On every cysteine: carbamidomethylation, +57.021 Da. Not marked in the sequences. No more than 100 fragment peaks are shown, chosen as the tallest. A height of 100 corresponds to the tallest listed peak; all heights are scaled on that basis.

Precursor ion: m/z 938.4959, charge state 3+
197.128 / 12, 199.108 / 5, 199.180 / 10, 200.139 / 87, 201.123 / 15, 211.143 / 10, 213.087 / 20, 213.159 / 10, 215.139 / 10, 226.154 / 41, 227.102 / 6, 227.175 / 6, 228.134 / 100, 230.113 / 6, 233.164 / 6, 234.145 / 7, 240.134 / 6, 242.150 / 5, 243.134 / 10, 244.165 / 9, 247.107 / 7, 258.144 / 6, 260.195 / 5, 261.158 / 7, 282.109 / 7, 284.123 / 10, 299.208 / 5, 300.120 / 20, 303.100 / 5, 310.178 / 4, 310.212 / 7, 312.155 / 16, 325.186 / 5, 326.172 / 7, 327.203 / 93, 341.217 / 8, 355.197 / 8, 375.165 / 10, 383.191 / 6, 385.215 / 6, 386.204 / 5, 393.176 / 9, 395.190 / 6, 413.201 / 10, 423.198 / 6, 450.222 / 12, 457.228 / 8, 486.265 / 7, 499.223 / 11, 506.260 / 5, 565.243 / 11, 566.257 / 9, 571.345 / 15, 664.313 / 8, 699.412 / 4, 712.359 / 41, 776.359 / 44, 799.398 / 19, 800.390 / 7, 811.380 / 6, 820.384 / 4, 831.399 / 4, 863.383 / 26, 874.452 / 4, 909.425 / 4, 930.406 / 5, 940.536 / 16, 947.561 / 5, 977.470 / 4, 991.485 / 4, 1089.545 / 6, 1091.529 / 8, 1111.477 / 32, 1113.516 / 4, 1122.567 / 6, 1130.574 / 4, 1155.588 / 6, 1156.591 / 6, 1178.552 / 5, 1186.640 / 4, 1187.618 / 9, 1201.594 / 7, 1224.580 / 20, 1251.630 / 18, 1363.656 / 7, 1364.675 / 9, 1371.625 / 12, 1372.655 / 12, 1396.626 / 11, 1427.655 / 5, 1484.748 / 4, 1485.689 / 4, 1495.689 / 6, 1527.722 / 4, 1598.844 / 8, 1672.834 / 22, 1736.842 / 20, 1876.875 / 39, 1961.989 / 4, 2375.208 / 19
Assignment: NIVIPDSLPKPIVYSSNLSPEM[Oxidation]QQK
Probability: 90%
Mods: oxidation on M22 | Backbone bonds with an ion: 8 of 24 | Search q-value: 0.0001 | From protein: Tegumental antigen (SmTAL10, G4VRC7) | Order taken from the database: N1-I2, P5-L8, P9-K10, P11-V13, Y14-L18, P20-K25
Peak assignments:
m/z 776.359: y6+
m/z 863.383: y7+
m/z 1427.655: y12+
m/z 1736.842: y15+
m/z 1961.989: y17+
m/z 1187.618: y21++
m/z 228.134: b2+
m/z 327.203: b3+
m/z 258.144: y2-NH3+
m/z 386.204: y3-NH3+
m/z 486.265: y4-CH4SO+
m/z 712.359: y6-CH4SO+
m/z 799.398: y7-CH4SO+
m/z 423.198: y7-H2O++
m/z 1130.574: y20-NH3++
m/z 310.178: b3-NH3+
m/z 200.139: a2+
m/z 299.208: a3+
m/z 282.109: int. PDS-H2O
m/z 300.120: int. PDS
m/z 310.212: int. VIP
m/z 326.172: int. IPD
m/z 413.201: int. IPDS

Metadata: Sample organism: Schistosoma mansoni. The sample: material: male head; time: adult, 45 days after mouse infection; sex: male. The sample was digested using trypsin.